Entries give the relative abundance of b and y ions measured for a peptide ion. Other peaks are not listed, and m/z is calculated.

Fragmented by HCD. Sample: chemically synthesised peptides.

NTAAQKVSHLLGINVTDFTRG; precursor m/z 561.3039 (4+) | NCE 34
216.098 ... 266 b2
287.135 ... 111 b3
333.188 ... 198 y3
348.669 ... 47 y6^2
358.172 ... 91 b4
469.246 ... 125 b9^2
480.257 ... 683 y4
525.788 ... 121 b10^2
582.330 ... 97 b11^2
595.283 ... 999 y5
610.841 ... 396 b12^2
667.383 ... 218 b13^2
696.331 ... 779 y6
713.394 ... 57 b7
724.404 ... 418 b14^2
773.939 ... 76 b15^2
795.400 ... 71 y7
1163.653 ... 59 b11

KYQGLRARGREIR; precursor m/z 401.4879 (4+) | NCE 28
175.119 ... 13 y1
287.177 ... 2 y4^2
288.203 ... 25 y2
292.166 ... 3 b2
315.688 ... 4 y5^2
338.541 ... 3 y8^3
373.719 ... 2 b6^2
376.235 ... 2 y9^3
395.243 ... 31 y10^3
396.235 ... 15 b10^3
417.246 ... 7 y3
420.224 ... 3 b3
429.257 ... 3 y7^2
437.929 ... 189 y11^3
439.250 ... 25 b11^3
476.944 ... 7 b12^3
492.283 ... 999 y12^3

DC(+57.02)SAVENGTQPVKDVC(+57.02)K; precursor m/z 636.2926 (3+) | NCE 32
147.113 ... 144 y1
276.065 ... 736 b2
307.143 ... 403 y2
363.097 ... 193 b3
406.212 ... 262 y3
423.231 ... 155 y7^2
434.134 ... 135 b4
487.260 ... 15 y8^2
521.239 ... 180 y4
533.202 ... 60 b5
537.784 ... 51 y9^2
566.295 ... 143 y10^2
623.316 ... 432 y11^2
649.334 ... 225 y5
687.838 ... 762 y12^2
737.372 ... 670 y13^2
748.402 ... 55 y6
772.891 ... 436 y14^2
816.406 ... 930 y15^2
845.455 ... 999 y7
973.514 ... 72 y8
1074.561 ... 67 y9
1131.583 ... 149 y10
1245.626 ... 118 y11
1374.668 ... 51 y12

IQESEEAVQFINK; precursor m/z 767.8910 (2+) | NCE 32
147.113 ... 83 y1
242.150 ... 999 b2
261.156 ... 586 y2
371.193 ... 226 b3
374.240 ... 261 y3
458.225 ... 39 b4
521.308 ... 515 y4
587.267 ... 20 b5
649.367 ... 451 y5
711.349 ... 13 y12^2
716.310 ... 25 b6
748.435 ... 272 y6
787.347 ... 52 b7
819.472 ... 305 y7
886.415 ... 40 b8
948.515 ... 280 y8
1014.474 ... 21 b9
1077.557 ... 159 y9
1161.542 ... 16 b10
1164.589 ... 413 y10
1293.632 ... 668 y11
1421.691 ... 20 y12

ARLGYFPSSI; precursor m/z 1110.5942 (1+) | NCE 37
219.134 ... 171 y2
228.146 ... 377 b2
341.230 ... 72 b3
398.251 ... 123 b4
403.219 ... 999 y4
550.287 ... 388 y5
561.314 ... 263 b5
708.383 ... 301 b6
979.500 ... 251 b9

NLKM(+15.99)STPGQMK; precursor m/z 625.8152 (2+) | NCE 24
147.113 ... 251 y1
228.134 ... 166 b2
278.153 ... 107 y2
356.229 ... 140 b3
503.265 ... 139 b4
512.252 ... 999 y9^2
560.286 ... 362 y5
568.794 ... 166 y10^2
691.344 ... 137 b6
748.366 ... 336 y7
895.401 ... 719 y8
1023.496 ... 174 y9

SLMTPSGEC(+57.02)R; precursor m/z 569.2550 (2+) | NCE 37
175.119 ... 168 y1
201.123 ... 415 b2
332.164 ... 69 b3
335.150 ... 168 y2
353.153 ... 221 y6^2
433.212 ... 21 b4
521.214 ... 103 y4
608.246 ... 220 y5
705.298 ... 999 y6
806.346 ... 280 y7
937.387 ... 289 y8

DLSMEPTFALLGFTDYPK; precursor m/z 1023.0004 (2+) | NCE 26
147.113 ... 19 y1
229.118 ... 181 b2
244.166 ... 220 y2
316.150 ... 403 b3
407.229 ... 99 y3
447.191 ... 84 b4
522.256 ... 45 y4
576.233 ... 190 b5
623.304 ... 110 y5
636.337 ... 4 y11^2
673.286 ... 8 b6
735.387 ... 211 y13^2
770.372 ... 79 y6
774.334 ... 16 b7
799.909 ... 20 y14^2
827.393 ... 443 y7
865.429 ... 6 y15^2
908.945 ... 3 y16^2
921.402 ... 27 b8
940.477 ... 262 y8
992.439 ... 37 b9
1053.562 ... 198 y9
1105.523 ... 30 b10
1124.599 ... 215 y10
1218.608 ... 16 b11
1271.667 ... 107 y11
1275.629 ... 4 b12
1372.715 ... 61 y12
1422.697 ... 4 b13
1469.767 ... 999 y13
1598.810 ... 129 y14
1729.851 ... 23 y15
1801.835 ... 4 b16